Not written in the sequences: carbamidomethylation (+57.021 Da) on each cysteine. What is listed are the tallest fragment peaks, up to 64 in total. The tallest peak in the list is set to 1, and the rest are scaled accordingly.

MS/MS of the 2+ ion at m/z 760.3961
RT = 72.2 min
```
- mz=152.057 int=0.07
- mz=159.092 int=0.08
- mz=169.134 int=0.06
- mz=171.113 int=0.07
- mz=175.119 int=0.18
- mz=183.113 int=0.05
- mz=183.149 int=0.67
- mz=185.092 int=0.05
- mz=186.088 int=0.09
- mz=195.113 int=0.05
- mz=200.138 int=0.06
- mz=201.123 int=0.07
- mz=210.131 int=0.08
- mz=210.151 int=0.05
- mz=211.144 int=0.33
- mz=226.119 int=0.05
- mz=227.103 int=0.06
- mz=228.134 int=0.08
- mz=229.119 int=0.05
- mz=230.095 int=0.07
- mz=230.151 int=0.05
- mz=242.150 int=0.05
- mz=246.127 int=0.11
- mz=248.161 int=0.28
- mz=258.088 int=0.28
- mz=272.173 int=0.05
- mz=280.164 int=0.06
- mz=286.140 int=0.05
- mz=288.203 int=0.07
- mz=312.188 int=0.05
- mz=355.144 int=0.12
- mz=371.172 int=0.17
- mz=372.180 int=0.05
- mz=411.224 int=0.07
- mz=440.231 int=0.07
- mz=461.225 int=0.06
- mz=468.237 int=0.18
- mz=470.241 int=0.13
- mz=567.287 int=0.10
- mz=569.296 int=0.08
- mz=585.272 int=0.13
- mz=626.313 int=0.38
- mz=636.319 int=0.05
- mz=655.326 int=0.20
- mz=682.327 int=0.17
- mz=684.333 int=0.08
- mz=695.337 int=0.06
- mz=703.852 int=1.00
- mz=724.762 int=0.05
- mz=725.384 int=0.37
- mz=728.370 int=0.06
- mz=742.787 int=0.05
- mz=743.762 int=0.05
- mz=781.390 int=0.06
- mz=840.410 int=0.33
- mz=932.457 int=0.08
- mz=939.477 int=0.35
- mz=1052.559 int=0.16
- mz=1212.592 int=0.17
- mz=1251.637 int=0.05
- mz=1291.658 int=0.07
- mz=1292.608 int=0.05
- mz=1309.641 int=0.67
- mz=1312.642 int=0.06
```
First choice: LPPCIVDVGTGYTK [secure, 99%]
Mods: only the fixed ones
Share of listed intensity explained: 65%
Backbone bonds with an ion: 10 of 13
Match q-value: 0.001
Measured neutral mass: 1518.778 Da
Residues the ladder does not order: C4-I5, T10-G11, T13-K14
Annotated peaks:
703.852 → y13++
1309.641 → y12
183.149 → a2
626.313 → y6
725.384 → y7
939.477 → y9
840.410 → y8
211.144 → b2
248.161 → y2
655.326 → y12++
682.327 → int. PPCIVD
1212.592 → y11
371.172 → int. PCI
470.241 → y9++
585.272 → int. PCIVD
355.144 → int. PPC
569.296 → y5
684.333 → int. PCIVDV
411.224 → y3
695.337 → y13-NH3++
195.113 → int. PP
230.151 → y2-H2O
1292.608 → y12-NH3

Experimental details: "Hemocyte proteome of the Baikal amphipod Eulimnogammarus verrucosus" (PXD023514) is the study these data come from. Recorded for this sample: organism: Eulimnogammarus verrucosus; material: hemocytes. Enzymatic digestion was performed using trypsin. The mass spectrometer used for acquisition was Q Exactive.